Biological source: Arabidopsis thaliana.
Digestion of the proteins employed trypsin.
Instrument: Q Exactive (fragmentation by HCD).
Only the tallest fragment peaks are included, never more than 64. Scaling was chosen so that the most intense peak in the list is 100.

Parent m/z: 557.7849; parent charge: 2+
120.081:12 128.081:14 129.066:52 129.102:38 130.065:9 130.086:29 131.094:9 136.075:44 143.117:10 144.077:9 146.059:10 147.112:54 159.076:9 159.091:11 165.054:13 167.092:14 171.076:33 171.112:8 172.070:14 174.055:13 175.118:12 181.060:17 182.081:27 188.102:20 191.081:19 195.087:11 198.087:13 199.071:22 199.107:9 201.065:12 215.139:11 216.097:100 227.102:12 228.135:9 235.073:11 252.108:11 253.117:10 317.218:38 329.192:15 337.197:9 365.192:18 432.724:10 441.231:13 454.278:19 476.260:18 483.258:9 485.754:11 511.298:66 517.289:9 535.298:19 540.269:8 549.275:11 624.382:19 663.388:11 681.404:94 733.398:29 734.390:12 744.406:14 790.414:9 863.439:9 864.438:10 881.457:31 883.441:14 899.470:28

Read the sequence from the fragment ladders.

The 2+ precursor ion, m/z 557.7849, has neutral mass 1113.555 Da.

Stepping through the y ions from the C-terminus, beginning from water plus a proton (19.018):
y1 147.112: +128.094 = K
y3 317.218: +170.106 = a gap consistent with A + V, or G + L/I
y4 454.278: +137.060 = H
y5 511.298: +57.020 = G
y6 624.382: +113.084 = L/I
y7 681.404: +57.022 = G
y(n) 899.470: +218.066 = a gap consistent with A + M(+15.99), or M + S
Step from the last y ion to MH+: 215.09 = a gap consistent with N + T, or Q + S

Sequence with mass gaps: [gap 215.09][gap 218.066]GLGH[gap 170.106]K. Any L could be I.

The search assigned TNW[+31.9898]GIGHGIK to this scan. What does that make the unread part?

TN accounts for the 215.09 gap (calc. 215.091).
W[+31.9898] accounts for the 218.066 gap (calc. 218.069).
GI accounts for the 170.106 gap (calc. 170.106).
The peptide's calculated mass is 1113.557 Da.

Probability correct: 90%
Fragment assignments: y1 at 147.11 | y3 at 317.22 | y4 at 454.28 | y5 at 511.30 | y6 at 624.38 | y7 at 681.40 | y8 at 899.47 | b2 at 216.10 | y1-H2O at 129.10 | y1-NH3 at 130.09 | b2-H2O at 198.09 | b2-NH3 at 199.07 | a2 at 188.10 | precursor-NH3(2+) at 549.28 | internal-GI-CO at 143.12 | internal-GH-CO at 167.09 | internal-GI at 171.11 | internal-GH at 195.09 | internal-GIG at 228.14 | internal-GHG at 252.11 | internal-GIGH at 365.19 | immonium W at 159.09